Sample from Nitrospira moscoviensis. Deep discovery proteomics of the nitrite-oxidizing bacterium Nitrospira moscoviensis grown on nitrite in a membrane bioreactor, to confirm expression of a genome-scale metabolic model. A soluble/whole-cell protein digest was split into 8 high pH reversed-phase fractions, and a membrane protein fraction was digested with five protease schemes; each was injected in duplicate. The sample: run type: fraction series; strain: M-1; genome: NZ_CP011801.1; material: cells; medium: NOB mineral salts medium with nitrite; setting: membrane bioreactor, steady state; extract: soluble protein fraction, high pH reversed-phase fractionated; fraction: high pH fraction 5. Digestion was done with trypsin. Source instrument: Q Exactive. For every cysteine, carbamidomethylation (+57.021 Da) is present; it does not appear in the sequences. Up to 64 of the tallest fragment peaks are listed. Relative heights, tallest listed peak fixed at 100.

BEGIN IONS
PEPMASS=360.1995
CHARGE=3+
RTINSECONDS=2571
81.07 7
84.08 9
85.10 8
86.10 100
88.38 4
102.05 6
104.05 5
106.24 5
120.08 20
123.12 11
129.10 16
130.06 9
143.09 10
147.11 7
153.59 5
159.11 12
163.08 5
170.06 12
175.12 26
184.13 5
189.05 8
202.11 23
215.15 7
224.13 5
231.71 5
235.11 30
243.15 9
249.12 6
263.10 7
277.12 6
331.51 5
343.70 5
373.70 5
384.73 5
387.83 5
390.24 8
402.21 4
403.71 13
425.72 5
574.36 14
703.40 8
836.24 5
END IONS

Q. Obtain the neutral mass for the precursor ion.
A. The calculation (m/z − 1.00728) × 3 returns 1077.577 Da.

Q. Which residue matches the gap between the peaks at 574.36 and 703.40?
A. The difference is 129.04, which corresponds to glutamate (E), residue mass 129.04.

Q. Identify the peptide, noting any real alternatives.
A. IDFEALSKR
How sure: very likely, 95%

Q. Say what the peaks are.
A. 84.08 (immonium K-NH3); 86.10 (immonium L/I); 102.05 (immonium E); 120.08 (immonium F); 175.12 (y1); 390.24 (y3); 574.36 (y5); 703.40 (y6)

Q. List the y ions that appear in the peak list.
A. y1, y3, y5 and y6.